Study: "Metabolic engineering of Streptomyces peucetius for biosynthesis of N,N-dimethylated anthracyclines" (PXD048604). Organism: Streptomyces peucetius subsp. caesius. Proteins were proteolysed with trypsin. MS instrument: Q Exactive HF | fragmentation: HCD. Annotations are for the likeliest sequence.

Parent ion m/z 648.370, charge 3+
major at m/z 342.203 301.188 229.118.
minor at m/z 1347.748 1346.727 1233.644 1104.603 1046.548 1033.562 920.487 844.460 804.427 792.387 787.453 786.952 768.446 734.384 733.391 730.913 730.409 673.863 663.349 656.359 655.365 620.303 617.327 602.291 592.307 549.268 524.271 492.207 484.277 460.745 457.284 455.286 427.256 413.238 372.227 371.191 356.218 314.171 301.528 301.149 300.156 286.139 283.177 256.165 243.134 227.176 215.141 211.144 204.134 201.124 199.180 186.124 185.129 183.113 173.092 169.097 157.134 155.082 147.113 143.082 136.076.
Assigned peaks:
mz,ion
136.076,immonium Y
143.082,b2
147.113,y1
155.082,int. PG
157.134,int. AL-CO
169.097,int. AP
185.129,int. AL
186.124,y2-H2O
199.180,int. LI-CO
201.124,int. LD-CO
204.134,y2
227.176,int. LI
229.118,int. LD
243.134,int. LE
256.165,b3
283.177,y3-H2O
300.156,int. ALD
301.188,y3
314.171,int. LEA
342.203,int. LDL
356.218,int. ILE
371.191,b4
372.227,y4
413.238,int. ALDL
427.256,int. ILEA
455.286,int. LDLI
460.745,y9 2+
484.277,b5
592.307,y6
617.327,y12 2+
663.349,y7
673.863,y13 2+
730.409,y14 2+
730.913,y14 2+ M+1
786.952,y15 2+
787.453,y15 2+ M+1
792.387,y8
844.460,y16 2+
920.487,y9
1033.562,y10
1104.603,y11
1233.644,y12
1346.727,y13
Candidate: AALDLILEAIKEAGYAPGK - confident, 99%
Modified residues: none; Theoretical neutral mass: 1942.0775 Da; Intensity explained: 82%; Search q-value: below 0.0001